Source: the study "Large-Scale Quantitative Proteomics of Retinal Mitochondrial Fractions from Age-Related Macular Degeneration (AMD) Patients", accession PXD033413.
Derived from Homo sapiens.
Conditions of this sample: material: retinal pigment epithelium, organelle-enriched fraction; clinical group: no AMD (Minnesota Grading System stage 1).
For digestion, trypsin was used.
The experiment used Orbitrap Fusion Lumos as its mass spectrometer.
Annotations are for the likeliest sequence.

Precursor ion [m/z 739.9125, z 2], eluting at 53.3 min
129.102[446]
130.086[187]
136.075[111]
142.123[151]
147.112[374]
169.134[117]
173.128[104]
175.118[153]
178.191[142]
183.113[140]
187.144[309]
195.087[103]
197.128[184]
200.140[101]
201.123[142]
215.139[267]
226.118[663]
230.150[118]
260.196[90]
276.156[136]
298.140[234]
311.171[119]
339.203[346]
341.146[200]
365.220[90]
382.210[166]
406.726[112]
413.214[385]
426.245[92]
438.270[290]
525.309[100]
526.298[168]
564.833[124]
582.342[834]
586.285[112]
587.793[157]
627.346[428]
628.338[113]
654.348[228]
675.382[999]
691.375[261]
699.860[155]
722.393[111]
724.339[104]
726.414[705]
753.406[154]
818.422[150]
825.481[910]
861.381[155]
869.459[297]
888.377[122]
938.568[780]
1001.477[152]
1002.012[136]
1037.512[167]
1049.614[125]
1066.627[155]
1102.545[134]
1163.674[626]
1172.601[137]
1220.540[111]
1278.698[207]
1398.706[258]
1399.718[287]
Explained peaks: 147.112: y1, 276.156: y2, 413.214: y3, 526.298: y4, 627.346: y5, 726.414: y6, 825.481: y7, 938.568: y8, 1163.674: y10, 582.342: y10++, 1278.698: y11, 201.123: b2, 654.348: b6, 753.406: b7, 1066.627: b10, 129.102: y1-H2O, 130.086: y1-NH3, 1049.614: y9-NH3, 525.309: y9-NH3++, 183.113: b2-H2O, 298.140: b3-H2O, 173.128: a2, 187.144: internal-TL-CO, 197.128: internal-TL-H2O, 215.139: internal-TL, 226.118: internal-PQ, 339.203: internal-PQL, 341.146: internal-DPQ, 438.270: internal-PQLV
Peptide call: VTDPQLVVTLHEK
Match probability: 99%
PTMs: none
Molecular formula: C66H111N17O21
Theoretical neutral mass: 1477.8140 Da
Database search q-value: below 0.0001
Source protein: Platelet-derived growth factor receptor beta (PDGFRB, P09619)